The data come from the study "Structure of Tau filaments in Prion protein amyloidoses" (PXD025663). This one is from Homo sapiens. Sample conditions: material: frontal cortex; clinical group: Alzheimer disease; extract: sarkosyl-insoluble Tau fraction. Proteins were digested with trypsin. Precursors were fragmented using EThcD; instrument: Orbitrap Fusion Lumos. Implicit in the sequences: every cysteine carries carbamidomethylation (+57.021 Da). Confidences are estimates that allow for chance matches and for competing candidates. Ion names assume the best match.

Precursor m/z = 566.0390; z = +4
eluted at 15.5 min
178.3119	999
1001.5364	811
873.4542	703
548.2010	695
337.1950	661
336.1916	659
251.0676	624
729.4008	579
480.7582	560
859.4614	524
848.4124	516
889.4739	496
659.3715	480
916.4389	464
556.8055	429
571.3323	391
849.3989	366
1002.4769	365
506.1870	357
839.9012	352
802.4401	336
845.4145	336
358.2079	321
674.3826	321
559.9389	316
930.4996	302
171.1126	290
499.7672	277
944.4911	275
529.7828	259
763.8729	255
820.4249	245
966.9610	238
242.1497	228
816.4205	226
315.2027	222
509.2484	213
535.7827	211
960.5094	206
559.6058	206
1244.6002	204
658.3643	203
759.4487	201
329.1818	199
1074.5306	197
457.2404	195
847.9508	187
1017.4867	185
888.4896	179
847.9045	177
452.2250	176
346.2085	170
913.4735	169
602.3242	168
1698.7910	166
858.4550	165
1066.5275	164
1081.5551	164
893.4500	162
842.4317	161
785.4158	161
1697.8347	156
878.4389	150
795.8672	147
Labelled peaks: 916.4389: c15^2, 1002.4769: c17^2, 820.4249: z14^2, 966.9610: c16^2, 759.4487: z7, 1074.5306: c9, 888.4896: z8, 1066.5275: c18^2, 795.8672: c13^2
Assignment: LVDYDSARHHYESLQTAKK (90%)
Modifications: none
Theoretical neutral mass: 2260.1236 Da
Precursor error: +1.4 ppm
Matched intensity: 11%
Protein: Myc box-dependent-interacting protein 1 (BIN1, O00499)
Position in protein: 147-165
Organism: Homo sapiens
Neutral mass: 2260.127 Da